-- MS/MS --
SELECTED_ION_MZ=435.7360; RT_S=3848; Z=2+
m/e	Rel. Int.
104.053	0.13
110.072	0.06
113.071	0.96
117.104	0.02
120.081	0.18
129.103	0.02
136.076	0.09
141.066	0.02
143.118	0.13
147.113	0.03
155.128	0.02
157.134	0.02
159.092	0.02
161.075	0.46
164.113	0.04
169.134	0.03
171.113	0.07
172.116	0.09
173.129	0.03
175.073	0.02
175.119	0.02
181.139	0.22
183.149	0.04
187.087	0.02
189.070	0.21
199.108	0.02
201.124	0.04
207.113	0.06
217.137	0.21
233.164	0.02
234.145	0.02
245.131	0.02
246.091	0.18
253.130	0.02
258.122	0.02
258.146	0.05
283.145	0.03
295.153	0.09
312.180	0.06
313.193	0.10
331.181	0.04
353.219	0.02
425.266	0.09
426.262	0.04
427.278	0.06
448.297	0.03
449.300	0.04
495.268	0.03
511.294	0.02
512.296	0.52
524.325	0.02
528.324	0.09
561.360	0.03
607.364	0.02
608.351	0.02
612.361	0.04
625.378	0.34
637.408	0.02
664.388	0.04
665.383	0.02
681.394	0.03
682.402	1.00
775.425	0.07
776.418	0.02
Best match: GMGLSLMR[Label:13C(6)] (very high, 99%)
Theoretical neutral mass: 869.4559 Da | Intensity explained: 63% | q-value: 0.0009 | From protein: Fatty acid synthase (FASN, P49327) | Organism: Homo sapiens | Residues whose order the peaks leave open: G1-M2
Assignments: imm. M (104.053) | internal GL-CO (143.118) | a2 (161.075) | y1-NH3 (164.113) | internal GL (171.113) | internal LS-CO (173.129) | y1 (181.139) | b2 (189.070) | internal LS (201.124) | internal LM-CO (217.137) | internal LM (245.131) | b3 (246.091) | internal GLS (258.146) | y2-NH3 (295.153) | y2 (312.180) | y5 2+ (313.193) | y3 (425.266) | y4-NH3 (495.268) | y4 (512.296) | y5-H2O (607.364) | y5-NH3 (608.351) | y5 (625.378) | y6-H2O (664.388) | y6 (682.402)

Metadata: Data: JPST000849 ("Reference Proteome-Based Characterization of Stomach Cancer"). The analysed material came from Homo sapiens. Conditions of this sample: strain: SNU-1; material: cells; health: stomach cancer; fraction: fraction 7. The digest was prepared with trypsin. How were the spectra acquired? On Q Exactive, using HCD.